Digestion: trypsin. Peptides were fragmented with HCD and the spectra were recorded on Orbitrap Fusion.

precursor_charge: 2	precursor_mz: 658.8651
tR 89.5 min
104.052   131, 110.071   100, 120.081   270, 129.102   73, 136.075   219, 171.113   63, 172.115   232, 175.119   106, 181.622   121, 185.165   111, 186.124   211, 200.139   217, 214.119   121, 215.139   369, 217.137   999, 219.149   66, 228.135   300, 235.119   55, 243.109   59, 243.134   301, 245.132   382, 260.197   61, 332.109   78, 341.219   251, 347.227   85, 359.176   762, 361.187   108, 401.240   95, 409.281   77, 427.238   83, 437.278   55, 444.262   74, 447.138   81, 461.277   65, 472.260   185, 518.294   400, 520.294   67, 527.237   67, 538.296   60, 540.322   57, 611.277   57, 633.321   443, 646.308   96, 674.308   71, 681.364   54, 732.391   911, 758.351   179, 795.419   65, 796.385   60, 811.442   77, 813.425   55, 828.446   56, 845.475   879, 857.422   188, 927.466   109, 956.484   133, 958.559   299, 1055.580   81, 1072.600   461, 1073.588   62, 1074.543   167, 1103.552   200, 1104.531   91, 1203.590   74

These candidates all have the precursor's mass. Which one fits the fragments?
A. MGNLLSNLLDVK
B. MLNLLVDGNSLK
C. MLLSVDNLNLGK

B fits best.

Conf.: 99%
Assignments:
a2	217.14
y7	732.39
y8	845.48
b3	359.18
y10	1072.60
y6	633.32
y5	518.29
b2	245.13
LN internal	228.14
y9	958.56
LNL internal	341.22
LN-CO internal	200.14
b4	472.26
immonium M	104.05
y3	347.23
y10-NH3	1055.58
a4	444.26
y1-H2O	129.10
y4	461.28
y2	260.20
y8-NH3	828.45